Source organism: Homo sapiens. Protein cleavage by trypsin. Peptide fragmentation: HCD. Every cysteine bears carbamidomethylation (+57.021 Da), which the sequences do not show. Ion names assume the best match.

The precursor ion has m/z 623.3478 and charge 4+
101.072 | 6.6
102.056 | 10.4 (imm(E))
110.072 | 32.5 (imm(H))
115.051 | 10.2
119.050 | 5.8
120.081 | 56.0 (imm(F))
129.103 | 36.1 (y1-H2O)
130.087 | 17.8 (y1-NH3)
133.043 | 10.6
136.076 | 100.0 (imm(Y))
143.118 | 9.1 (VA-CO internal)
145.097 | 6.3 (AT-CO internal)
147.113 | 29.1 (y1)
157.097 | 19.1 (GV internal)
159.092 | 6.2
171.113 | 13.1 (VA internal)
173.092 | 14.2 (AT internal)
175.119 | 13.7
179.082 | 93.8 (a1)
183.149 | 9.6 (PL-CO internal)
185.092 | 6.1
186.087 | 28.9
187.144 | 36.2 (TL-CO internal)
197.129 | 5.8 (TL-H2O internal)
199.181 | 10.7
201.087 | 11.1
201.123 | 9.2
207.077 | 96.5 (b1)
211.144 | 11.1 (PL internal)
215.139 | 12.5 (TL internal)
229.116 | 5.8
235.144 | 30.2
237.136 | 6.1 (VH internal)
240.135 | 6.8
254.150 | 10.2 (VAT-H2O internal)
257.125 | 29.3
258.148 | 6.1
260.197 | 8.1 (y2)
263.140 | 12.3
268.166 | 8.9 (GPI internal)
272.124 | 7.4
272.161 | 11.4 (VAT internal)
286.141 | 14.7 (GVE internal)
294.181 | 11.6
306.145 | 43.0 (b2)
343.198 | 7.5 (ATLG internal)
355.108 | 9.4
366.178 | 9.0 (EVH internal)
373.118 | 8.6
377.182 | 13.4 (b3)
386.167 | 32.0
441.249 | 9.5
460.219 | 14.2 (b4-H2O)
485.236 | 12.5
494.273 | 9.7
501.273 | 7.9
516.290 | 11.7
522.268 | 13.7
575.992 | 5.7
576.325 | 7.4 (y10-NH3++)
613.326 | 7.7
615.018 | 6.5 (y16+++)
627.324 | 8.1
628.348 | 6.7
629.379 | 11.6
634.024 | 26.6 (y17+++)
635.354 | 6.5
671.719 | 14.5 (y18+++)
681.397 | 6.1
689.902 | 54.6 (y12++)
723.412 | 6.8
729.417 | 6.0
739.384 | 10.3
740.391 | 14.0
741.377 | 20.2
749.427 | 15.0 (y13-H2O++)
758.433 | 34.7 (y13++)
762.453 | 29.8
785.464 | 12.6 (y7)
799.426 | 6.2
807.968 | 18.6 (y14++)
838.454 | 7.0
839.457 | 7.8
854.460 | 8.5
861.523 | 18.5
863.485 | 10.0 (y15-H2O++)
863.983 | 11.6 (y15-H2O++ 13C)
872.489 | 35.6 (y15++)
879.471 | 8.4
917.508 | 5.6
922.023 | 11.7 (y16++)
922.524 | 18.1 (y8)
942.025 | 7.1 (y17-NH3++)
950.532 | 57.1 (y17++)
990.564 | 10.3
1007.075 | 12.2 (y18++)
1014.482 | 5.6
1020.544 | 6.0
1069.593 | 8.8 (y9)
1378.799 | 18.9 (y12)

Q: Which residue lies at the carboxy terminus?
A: Lysine, written K.

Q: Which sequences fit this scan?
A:
1) [Carbamyl]-YVATLGVEVHPLVFHTNRGPIK [99%]

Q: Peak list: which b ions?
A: b1, b2 and b3.

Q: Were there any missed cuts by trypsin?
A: 1: after R18.